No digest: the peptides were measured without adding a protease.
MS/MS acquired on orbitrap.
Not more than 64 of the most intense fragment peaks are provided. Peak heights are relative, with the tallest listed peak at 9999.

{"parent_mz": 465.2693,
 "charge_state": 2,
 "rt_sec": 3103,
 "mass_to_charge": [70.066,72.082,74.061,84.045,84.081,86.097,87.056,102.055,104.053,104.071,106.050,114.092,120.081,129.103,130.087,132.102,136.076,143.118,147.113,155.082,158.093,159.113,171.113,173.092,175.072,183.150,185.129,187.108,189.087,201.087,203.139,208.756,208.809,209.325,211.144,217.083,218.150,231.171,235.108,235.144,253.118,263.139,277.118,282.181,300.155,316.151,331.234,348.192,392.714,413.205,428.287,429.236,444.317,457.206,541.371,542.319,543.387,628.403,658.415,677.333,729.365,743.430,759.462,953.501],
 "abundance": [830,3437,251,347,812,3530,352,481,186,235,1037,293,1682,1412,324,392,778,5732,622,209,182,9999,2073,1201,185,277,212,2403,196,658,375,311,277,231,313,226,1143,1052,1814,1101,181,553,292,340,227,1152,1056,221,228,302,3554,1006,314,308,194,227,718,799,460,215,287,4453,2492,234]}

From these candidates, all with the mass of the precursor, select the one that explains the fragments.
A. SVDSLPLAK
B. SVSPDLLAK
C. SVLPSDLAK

SVDSLPLAK, candidate A.

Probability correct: 0.99
Fragment matches: y(1) 147.113, y(2) 218.150, y(3) 331.234, y(4) 428.287, y(5) 541.371, y(6) 628.403, y(7) 743.430, b(2) 187.108, y(1)-H2O 129.103, y(1)-NH3 130.087, a(2) 159.113, int LP-CO 183.150, int LA 185.129, int LP 211.144, int PLA 282.181, int DSL 316.151, int DSLP 413.205, immonium P 70.066, immonium V 72.082, immonium K-NH3 84.081, immonium L/I 86.097